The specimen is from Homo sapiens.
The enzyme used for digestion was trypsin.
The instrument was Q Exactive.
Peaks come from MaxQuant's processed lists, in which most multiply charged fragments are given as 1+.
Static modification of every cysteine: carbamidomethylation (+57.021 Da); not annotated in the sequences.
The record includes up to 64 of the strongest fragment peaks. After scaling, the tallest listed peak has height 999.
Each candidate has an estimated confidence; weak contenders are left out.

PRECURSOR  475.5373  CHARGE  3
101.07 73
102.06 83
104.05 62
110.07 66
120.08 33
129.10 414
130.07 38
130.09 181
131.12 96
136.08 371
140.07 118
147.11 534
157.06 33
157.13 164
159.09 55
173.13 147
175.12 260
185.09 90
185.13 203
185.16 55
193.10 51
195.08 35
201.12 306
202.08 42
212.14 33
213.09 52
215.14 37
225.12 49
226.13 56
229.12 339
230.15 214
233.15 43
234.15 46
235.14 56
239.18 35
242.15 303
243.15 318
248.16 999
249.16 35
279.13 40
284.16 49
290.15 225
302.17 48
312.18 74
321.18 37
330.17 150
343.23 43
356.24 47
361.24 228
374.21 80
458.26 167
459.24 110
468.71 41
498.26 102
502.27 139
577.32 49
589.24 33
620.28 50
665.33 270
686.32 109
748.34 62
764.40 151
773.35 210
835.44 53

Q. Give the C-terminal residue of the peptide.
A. R = arginine.

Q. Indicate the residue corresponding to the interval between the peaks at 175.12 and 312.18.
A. The two peaks differ by 137.06; this matches histidine (H), residue mass 137.06.

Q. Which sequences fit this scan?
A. ETNSGYSGMWHR 99%

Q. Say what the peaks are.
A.
175.12  y1
312.18  y2
498.26  y3
686.32  y5
773.35  y6
468.71  y7++
589.24  y10-NH3++
213.09  b2-H2O
102.06  a1
104.05  Imm-M
110.07  Imm-H
136.08  Imm-Y
159.09  Imm-W